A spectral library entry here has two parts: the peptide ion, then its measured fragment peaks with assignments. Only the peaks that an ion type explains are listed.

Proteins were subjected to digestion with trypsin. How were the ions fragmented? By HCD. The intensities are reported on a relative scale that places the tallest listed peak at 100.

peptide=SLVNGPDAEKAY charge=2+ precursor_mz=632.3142
1. 136.075=27 <Imm-Y>
2. 173.128=92 <a(2)>
3. 182.081=21 <y(1)>
4. 185.164=4 <LV-CO internal>
5. 201.123=100 <b(2)>
6. 213.086=5 <PD internal>
7. 213.159=4 <LV internal>
8. 214.118=14 <VN internal>
9. 253.117=9 <y(2)>
10. 300.190=14 <b(3)>
11. 329.181=5 <AEK internal>
12. 381.212=16 <y(3)>
13. 397.189=9 <y(7)²⁺>
14. 400.216=5 <AEKA internal>
15. 413.164=6 <PDAE internal>
16. 471.253=4 <b(5)>
17. 510.254=9 <y(4)>
18. 523.249=5 <y(10)-H2O²⁺>
19. 581.293=8 <y(5)>
20. 696.316=5 <y(6)>
21. 793.370=21 <y(7)>
22. 850.392=29 <y(8)>
23. 865.400=6 <b(9)-H2O>
24. 883.411=5 <b(9)>
25. 947.407=11 <y(9)-NH3>
26. 964.434=38 <y(9)>
27. 1046.476=8 <y(10)-NH3>
28. 1063.504=19 <y(10)>
29. 1082.541=6 <b(11)>
Estimated probability: 99%